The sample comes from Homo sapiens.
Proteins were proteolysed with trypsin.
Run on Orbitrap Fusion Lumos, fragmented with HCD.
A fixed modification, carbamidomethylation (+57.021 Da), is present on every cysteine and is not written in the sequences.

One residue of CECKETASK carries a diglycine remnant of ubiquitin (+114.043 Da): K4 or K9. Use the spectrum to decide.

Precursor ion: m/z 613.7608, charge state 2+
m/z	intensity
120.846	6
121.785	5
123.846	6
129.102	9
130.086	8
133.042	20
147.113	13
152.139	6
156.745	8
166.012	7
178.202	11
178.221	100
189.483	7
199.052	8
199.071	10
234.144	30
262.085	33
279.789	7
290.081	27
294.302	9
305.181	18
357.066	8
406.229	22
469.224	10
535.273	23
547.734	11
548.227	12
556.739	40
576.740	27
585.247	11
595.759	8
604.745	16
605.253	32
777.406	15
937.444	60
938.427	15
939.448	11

Position of the modification: K4. Written out: CECK[+114.0429]ETASK. y2 at 234.144, y4 at 406.229 and y5 at 535.273 will fit K4 but will not fit K9.

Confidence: 0.99
Assigned peaks: 937.444 [y7]; 262.085 [a2]; 605.253 [parent-NH3²⁺]; 234.144 [y2]; 290.081 [b2]; 535.273 [y5]; 406.229 [y4]; 133.042 [a1]; 305.181 [y3]; 777.406 [y6]; 147.113 [y1]; 469.224 [y7²⁺]; 129.102 [y1-H2O]; 130.086 [y1-NH3]